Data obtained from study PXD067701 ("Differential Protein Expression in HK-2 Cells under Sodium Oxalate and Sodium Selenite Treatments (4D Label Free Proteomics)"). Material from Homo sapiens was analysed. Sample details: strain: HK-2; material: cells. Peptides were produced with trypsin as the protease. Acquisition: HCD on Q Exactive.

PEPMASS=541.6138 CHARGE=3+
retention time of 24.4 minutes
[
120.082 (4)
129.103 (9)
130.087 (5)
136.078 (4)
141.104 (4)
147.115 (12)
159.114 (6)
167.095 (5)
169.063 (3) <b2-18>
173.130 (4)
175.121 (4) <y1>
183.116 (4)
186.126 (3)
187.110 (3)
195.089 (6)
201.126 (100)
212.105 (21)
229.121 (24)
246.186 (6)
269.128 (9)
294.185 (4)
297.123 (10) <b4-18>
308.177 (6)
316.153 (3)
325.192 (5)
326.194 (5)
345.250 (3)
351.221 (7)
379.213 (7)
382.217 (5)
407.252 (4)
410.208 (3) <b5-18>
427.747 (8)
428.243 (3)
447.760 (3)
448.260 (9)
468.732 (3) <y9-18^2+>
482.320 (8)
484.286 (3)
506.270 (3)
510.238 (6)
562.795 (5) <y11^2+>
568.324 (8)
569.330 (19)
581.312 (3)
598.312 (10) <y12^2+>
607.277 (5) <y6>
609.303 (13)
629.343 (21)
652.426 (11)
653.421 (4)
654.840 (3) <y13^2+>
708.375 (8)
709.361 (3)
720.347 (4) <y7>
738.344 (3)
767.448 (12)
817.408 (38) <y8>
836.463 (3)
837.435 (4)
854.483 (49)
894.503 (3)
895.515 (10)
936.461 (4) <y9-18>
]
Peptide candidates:
1) EGGAIALGHPLGASGC[+57.0215]R [fairly high]
Formula: C67H111N23O22S
Calculated mass: 1621.7995 Da
Mass error: +12.4 ppm
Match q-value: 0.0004
From protein: Acetyl-CoA acetyltransferase, cytosolic (ACAT2, Q9BWD1)
Protein positions: 345-361
Precursor neutral mass: 1621.820 Da
Residues whose order the peaks leave open: E1-A4, L7-H9, G12-C16